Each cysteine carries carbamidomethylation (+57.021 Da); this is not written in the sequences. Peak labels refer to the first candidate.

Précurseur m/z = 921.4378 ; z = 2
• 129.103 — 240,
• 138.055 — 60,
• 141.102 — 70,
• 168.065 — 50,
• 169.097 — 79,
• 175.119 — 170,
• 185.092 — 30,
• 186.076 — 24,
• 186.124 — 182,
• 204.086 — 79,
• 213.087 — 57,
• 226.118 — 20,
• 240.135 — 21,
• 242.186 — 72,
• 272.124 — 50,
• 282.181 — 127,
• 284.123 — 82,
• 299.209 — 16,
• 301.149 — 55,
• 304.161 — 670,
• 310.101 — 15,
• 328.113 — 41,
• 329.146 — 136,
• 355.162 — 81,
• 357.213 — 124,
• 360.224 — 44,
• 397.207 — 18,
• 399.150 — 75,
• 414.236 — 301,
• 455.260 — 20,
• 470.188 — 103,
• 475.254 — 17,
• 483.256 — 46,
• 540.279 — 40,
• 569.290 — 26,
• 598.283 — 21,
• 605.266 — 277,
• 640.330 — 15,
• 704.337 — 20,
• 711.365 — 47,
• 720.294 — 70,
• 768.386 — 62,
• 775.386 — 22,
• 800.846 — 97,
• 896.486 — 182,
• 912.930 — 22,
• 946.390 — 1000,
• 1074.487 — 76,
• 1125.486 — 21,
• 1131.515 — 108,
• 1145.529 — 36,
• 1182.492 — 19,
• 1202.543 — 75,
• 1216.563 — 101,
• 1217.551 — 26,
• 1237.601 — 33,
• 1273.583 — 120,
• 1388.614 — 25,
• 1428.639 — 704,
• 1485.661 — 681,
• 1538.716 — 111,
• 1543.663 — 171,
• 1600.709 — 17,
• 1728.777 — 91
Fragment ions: no assignments
Likeliest peptide: none found
Precursor neutral mass: 1840.861 Da

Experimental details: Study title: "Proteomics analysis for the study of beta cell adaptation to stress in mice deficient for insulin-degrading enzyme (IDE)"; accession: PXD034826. Source organism: Mus musculus. Cleaved with trypsin. MS instrument: timsTOF. Fragments with a clear isotope pattern were recalculated as singly charged ions.